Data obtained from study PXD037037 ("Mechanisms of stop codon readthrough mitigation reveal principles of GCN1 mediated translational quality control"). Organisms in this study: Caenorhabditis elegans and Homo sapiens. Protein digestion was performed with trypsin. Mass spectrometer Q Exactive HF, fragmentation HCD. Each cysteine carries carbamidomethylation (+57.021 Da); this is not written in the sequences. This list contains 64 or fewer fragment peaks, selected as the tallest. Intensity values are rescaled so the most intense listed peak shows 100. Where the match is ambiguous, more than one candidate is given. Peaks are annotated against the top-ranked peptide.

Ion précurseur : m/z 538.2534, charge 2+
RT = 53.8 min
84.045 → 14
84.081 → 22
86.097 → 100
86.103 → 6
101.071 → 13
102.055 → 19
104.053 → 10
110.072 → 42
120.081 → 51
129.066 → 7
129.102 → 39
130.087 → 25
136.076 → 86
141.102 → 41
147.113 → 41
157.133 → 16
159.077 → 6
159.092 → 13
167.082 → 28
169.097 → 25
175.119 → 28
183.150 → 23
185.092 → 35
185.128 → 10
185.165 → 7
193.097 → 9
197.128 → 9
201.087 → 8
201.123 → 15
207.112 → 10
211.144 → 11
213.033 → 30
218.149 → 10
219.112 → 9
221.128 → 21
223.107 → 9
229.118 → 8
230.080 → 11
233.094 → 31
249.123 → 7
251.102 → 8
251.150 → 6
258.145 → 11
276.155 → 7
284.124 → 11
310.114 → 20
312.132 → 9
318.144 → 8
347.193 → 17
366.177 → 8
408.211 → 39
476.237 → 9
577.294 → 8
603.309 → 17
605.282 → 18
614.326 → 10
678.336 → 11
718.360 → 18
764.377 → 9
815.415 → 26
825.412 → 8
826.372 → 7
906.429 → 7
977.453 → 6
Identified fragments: 147.113 -> y1 +K, 276.155 -> y2 +E, 347.193 -> y3 +A, 476.237 -> y4 +E, 605.282 -> y5 +E, 718.360 -> y6 +L, 815.415 -> y7 +P, 408.211 -> y7²⁺, 129.102 -> y1-H2O, 130.087 -> y1-NH3, 258.145 -> y2-H2O, 102.055 -> a1, 233.094 -> a2, 84.045 -> immonium E-H2O, 84.081 -> immonium K-NH3, 86.097 -> immonium L/I, 104.053 -> immonium M
Peptide call: EMPLEEAEK (0.99)
PTMs: none | Molecular formula: C45H74N10O18S | Calculated mass: 1074.4903 Da | Error: +1.8 ppm | Matched intensity: 37% | Measured neutral mass: 1074.492 Da